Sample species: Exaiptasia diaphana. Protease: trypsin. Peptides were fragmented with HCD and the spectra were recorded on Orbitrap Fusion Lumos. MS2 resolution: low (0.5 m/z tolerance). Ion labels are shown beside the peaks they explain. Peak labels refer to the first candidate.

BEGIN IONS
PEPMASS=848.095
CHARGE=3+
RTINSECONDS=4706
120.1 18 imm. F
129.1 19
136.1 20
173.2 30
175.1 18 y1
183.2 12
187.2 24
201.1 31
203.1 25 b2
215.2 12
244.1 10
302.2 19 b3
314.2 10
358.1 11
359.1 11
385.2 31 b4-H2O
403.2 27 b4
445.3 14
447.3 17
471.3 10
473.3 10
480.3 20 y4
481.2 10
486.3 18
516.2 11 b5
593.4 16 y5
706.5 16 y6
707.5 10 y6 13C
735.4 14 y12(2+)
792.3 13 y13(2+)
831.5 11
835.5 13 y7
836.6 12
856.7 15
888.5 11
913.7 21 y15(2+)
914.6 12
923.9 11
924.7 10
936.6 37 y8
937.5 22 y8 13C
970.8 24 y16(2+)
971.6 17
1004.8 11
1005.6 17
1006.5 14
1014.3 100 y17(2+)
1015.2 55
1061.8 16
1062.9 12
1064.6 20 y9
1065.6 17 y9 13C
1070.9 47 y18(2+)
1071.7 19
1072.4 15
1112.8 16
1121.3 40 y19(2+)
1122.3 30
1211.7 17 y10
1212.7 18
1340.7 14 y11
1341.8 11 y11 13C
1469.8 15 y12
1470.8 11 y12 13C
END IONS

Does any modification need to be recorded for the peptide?
No, there is none to report.

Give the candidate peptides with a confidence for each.
SDVTLSNDQLEEFKTELLSAFR
Estimated confidence: very strong, 99%

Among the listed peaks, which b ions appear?
b2, b3, b4 and b5.

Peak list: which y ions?
y1, y4, y5, y6, y7, y8, y9, y10, y11, y12, y13, y15, y16, y17, y18 and y19.

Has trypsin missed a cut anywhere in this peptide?
1 skipped, after K14.

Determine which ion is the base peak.
m/z 1014.3 is labelled y17(2+), which refers to the last 17 residues (SNDQLEEFKTELLSAFR), charge 2+.